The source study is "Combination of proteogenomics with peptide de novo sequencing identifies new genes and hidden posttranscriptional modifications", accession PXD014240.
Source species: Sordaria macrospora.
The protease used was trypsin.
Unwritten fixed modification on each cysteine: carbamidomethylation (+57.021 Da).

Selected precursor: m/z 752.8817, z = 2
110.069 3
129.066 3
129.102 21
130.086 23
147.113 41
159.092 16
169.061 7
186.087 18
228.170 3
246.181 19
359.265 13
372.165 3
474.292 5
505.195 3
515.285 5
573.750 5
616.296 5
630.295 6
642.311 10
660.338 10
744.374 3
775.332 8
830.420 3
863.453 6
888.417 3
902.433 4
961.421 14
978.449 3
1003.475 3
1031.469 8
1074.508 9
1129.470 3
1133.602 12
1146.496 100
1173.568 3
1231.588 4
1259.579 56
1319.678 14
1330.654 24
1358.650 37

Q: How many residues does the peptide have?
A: 13 residues.

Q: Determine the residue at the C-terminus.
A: Lysine [K].

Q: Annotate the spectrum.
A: 129.102 -> y1-H2O | 130.086 -> y1-NH3 | 147.113 -> y1 | 159.092 -> Imm-W | 169.061 -> b2-NH3 | 186.087 -> b2 | 228.170 -> y2-H2O | 246.181 -> y2 | 359.265 -> y3 | 372.165 -> b3 | 474.292 -> y4 | 505.195 -> PYED internal | 573.750 -> b10^2+ | 630.295 -> b11^2+ | 642.311 -> b6 | 660.338 -> y11^2+ | 744.374 -> precursor-NH3^2+ | 863.453 -> y7 | 902.433 -> b8 | 1003.475 -> a9 | 1031.469 -> b9 | 1129.470 -> b10-NH3 | 1133.602 -> y10 | 1146.496 -> b10 | 1231.588 -> a11 | 1259.579 -> b11 | 1319.678 -> y11 | 1330.654 -> a12 | 1358.650 -> b12

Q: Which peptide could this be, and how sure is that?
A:
1) GQWGGRPYEDLVK (confidence 99%)

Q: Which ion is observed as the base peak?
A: m/z 1146.496: b10, the first 10 residues (GQWGGRPYED), charge 1+.

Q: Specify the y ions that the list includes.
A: y1, y2, y3, y4, y7, y10 and y11.